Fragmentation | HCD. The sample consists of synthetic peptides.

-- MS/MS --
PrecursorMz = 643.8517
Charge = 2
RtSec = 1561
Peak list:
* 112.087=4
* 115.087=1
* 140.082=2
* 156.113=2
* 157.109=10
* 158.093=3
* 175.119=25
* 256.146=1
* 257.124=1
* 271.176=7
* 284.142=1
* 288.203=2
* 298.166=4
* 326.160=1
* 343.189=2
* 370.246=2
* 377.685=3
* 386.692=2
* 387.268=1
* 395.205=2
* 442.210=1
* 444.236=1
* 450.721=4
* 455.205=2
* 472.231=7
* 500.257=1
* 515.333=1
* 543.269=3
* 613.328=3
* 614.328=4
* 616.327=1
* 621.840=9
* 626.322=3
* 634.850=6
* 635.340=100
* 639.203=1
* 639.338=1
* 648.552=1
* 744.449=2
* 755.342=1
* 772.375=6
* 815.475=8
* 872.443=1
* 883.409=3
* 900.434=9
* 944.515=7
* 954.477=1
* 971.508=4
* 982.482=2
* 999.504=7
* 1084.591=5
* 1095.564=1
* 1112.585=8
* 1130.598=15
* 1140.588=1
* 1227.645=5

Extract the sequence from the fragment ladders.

A neutral mass of 1285.689 Da follows from the precursor at m/z 643.8517 with charge 2+.

We read the y series from the C-terminus, starting from water plus a proton (19.018):
y1 175.119: +156.101 = R
y2 288.203: +113.084 = L/I
y3 387.268: +99.065 = V
y4 515.333: +128.065 = Q
y(n) 815.475: +300.142 = a gap that may be H + Y, or N + W (this step gives no order)
y(n) 944.515: +129.040 = E
y(n) 1130.598: +186.083 = W
Difference between MH+ and the last y ion: 156.10 = R

b ions: N-terminus first, starting mass one proton (1.007):
b2 343.189: +342.182 = a gap that may be R + W (this step gives no order)
b3 472.231: +129.042 = E
b4 543.269: +71.038 = A
b6 772.375: +229.106 = a gap that may be Q + T (this step gives no order)
b7 900.434: +128.059 = Q
b8 999.504: +99.070 = V
b9 1112.585: +113.081 = L/I
From: last b ion; to: whole peptide (MH+ - H2O); difference: 156.10 = R

Reading, N- to C-terminus: RWEA<229.106>QVLR (unresolved stretches are given as masses). I and L are not distinguished.

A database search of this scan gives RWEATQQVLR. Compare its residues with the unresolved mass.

The gap of 229.106 is TQ, calculated 229.106.
Peptide mass: 1285.689 Da (calculated).

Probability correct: 99%
Fragment matches: immonium R-NH3 (112.087), y1-H2O+ (157.109), y1-NH3+ (158.093), y1+ (175.119), QQ internal (257.124), y2-NH3+ (271.176), y2+ (288.203), b2-NH3+ (326.160), b2+ (343.189), y3-NH3+ (370.246), b6-H2O++ (377.685), b6++ (386.692), y3+ (387.268), b7-NH3++ (442.210), a3+ (444.236), b7++ (450.721), b3-NH3+ (455.205), b3+ (472.231), b8++ (500.257), y4+ (515.333), b4+ (543.269), precursor-H2O++ (634.850), precursor-NH3++ (635.340), b6-NH3+ (755.342), b6+ (772.375), y7+ (815.475), a7+ (872.443), b7-NH3+ (883.409), b7+ (900.434), y8+ (944.515), a8+ (971.508), b8-NH3+ (982.482), b8+ (999.504), a9+ (1084.591), b9-NH3+ (1095.564), b9+ (1112.585), y9+ (1130.598)